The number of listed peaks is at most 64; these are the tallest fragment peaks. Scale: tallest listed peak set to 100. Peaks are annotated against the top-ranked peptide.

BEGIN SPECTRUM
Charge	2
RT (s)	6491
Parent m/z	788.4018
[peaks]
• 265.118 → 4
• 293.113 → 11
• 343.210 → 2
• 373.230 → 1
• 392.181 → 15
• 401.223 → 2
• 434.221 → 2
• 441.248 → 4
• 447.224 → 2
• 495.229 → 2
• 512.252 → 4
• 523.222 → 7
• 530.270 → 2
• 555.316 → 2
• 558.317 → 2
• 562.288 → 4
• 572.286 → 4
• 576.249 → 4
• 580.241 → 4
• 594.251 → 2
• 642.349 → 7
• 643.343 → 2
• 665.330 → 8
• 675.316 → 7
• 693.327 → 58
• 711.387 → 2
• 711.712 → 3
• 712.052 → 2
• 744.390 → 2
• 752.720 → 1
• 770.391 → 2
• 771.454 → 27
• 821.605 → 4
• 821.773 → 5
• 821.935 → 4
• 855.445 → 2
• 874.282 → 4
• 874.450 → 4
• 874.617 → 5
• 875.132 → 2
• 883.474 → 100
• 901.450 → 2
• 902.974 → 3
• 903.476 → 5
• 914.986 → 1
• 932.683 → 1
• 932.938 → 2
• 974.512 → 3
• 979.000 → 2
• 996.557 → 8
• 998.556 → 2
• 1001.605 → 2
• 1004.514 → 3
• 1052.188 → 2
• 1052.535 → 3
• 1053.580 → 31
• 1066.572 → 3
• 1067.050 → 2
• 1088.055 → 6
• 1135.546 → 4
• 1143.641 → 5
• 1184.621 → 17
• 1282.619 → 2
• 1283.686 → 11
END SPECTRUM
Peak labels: 441.248 is y3 | 572.286 is y4 | 883.474 is y7 | 996.557 is y8 | 1053.580 is y9 | 1184.621 is y10 | 1283.686 is y11 | 642.349 is y11++ | 293.113 is b2 | 392.181 is b3 | 523.222 is b4 | 580.241 is b5 | 693.327 is b6 | 1004.514 is b9 | 1135.546 is b10 | 1282.619 is b11 | 675.316 is b6-H2O | 265.118 is a2 | 495.229 is a4 | 665.330 is a6 | 401.223 is int(VMGI)
ID: YQ[Deamidated]VMGIPTLMFFK
Probability: 0.98
Modifications: deamidation on Q2; Elemental formula: C76H114N14O18S2; Intensity explained: 69%; Backbone bonds with an ion: 8 of 12; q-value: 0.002; Residues whose order the peaks leave open: Y1-Q2, P7-L9, F12-K13

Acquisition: Conditions of this sample: organism: acid mine drainage microbial community; material: biofilm; time: time point 0; setting: laboratory bioreactor, 40 °C, aerobic. The proteins underwent trypsin digestion. Fragment spectra were generated by CID and measured on LTQ Orbitrap Velos.